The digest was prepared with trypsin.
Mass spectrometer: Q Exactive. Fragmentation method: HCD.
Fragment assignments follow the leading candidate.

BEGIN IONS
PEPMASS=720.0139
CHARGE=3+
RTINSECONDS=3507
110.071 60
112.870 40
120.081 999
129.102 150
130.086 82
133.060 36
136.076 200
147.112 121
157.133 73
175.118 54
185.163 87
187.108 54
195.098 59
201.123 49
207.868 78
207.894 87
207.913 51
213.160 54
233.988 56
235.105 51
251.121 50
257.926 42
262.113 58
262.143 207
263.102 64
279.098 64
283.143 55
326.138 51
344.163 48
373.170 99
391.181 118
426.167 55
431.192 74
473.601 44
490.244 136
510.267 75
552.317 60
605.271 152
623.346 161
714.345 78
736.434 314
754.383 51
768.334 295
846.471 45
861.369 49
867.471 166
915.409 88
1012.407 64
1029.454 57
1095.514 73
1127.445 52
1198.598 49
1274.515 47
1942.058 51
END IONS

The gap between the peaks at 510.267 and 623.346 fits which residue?
The observed gap, 113.079, agrees with the residue mass of leucine or isoleucine (L/I), 113.084.

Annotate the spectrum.
147.112 -> y1 +K, 262.143 -> y2 +D, 391.181 -> y3 +E, 490.244 -> y4 +V, 605.271 -> y5 +D, 768.334 -> y6 +Y, 915.409 -> y7 +F, 1029.454 -> y8 +N, 510.267 -> b5, 623.346 -> b6 +L, 736.434 -> b7 +L, 867.471 -> b8 +M, 129.102 -> y1-H2O, 130.086 -> y1-NH3, 373.170 -> y3-H2O, 1012.407 -> y8-NH3, 1127.445 -> y9-NH3, 1274.515 -> y10-NH3, 157.133 -> a2, 714.345 -> parent-NH3³⁺, 201.123 -> int(LS), 263.102 -> int(FD), 279.098 -> int(YD), 426.167 -> int(FYD), 110.071 -> immonium H, 120.081 -> immonium F, 136.076 -> immonium Y

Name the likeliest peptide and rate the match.
ALSHTLLMFDNFYDVEDK
Estimated confidence: firm, 99%

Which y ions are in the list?
y1, y2, y3, y4, y5, y6, y7 and y8.

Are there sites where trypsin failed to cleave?
It has none.